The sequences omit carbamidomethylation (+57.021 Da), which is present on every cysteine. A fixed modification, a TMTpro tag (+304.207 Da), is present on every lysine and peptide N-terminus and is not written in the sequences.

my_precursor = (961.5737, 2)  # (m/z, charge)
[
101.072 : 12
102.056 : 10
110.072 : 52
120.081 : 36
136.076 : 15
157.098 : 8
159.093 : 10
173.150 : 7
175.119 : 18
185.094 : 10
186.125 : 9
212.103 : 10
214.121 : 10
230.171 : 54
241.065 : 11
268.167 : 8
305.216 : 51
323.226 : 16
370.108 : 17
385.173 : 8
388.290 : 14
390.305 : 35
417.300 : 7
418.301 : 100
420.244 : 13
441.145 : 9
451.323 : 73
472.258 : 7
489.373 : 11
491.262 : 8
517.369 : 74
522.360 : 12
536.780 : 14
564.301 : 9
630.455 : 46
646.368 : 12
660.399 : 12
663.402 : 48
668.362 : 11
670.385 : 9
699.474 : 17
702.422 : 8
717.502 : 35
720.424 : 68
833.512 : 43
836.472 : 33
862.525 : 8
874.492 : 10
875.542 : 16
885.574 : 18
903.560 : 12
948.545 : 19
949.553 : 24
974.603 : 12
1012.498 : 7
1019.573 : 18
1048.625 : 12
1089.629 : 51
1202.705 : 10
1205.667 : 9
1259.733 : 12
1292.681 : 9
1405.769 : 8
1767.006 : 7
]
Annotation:
159.093  imm(W)
268.167  LGP internal
305.216  whole tag
390.305  a1
418.301  b1
451.323  y1
489.373  a2
517.369  b2
630.455  b3
646.368  y3-NH3
663.402  y3
699.474  b4-H2O
702.422  y4-H2O
720.424  y4
833.512  y5
903.560  b5
948.545  y6
974.603  b6
1019.573  y7
1089.629  b7
1202.705  b8
1205.667  y8
1259.733  b9
1292.681  y9
1405.769  y10
Ranked matches:
- LVLSWADLGPDK - 99%
PTMs: only the fixed ones
Elemental formula: C77[13C]14H146N16[15N]4O24
Share of listed intensity explained: 56%
Backbone bonds with an ion: 10 of 11
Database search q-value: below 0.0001
Protein match: PX domain-containing protein kinase-like protein (Pxk, Q8BX57)
Organism: Mus musculus
Precursor neutral mass: 1921.133 Da
Residues the ladder does not order: P10-D11

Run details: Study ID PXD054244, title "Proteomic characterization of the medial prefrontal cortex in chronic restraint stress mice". Sample origin: Mus musculus. Recorded for this sample: material: medial prefrontal cortex. Enzymatic digestion was performed using trypsin. MS/MS acquired on Orbitrap Fusion Lumos.